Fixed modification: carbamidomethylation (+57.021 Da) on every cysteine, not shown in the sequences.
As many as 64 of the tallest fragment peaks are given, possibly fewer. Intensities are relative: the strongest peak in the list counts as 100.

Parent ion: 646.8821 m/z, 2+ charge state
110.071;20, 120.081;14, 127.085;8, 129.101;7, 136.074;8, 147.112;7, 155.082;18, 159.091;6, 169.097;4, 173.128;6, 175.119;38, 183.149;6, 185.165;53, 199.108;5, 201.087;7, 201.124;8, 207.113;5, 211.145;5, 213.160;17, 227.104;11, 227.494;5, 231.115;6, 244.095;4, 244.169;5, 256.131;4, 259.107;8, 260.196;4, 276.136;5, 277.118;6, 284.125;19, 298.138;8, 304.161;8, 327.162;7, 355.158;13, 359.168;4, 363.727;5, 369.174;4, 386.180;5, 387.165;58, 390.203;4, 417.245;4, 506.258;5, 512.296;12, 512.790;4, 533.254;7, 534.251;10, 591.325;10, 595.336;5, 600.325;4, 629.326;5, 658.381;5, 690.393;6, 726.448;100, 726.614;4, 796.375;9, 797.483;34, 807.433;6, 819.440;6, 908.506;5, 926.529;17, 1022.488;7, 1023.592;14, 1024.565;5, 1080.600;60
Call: LVGPEAPLVLER, 0.99
Modifications: none
Chemical formula: C59H101N15O17
Backbone bonds with an ion: 8 of 11
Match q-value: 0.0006
From protein: Hydroxymethylglutaryl-CoA synthase, mitochondrial (HMGCS2, Q2KIE6)
Assigned peaks: 175.12 [y1+] | 304.16 [y2+] | 417.25 [y3+] | 726.45 [y6+] | 363.73 [y6++] | 797.48 [y7+] | 926.53 [y8+] | 1023.59 [y9+] | 512.30 [y9++] | 1080.60 [y10+] | 213.16 [b2+] | 908.51 [y8-H2O+] | 185.17 [a2+] | 127.09 [internal-GP-CO] | 155.08 [internal-GP] | 169.10 [internal-AP] | 183.15 [internal-PL-CO] | 199.11 [internal-PE-CO] | 201.09 [internal-EA] | 211.15 [internal-PL] | 227.10 [internal-PE] | 284.13 [internal-GPE] | 298.14 [internal-PEA] | 355.16 [internal-GPEA]

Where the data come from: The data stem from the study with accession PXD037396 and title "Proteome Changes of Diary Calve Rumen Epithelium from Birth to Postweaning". The sample was sourced from Bos taurus. Sample conditions: strain: Holstein; material: rumen epithelium. The proteins were cleaved with trypsin. Instrument used: Q Exactive HF. Fragmentation used: HCD.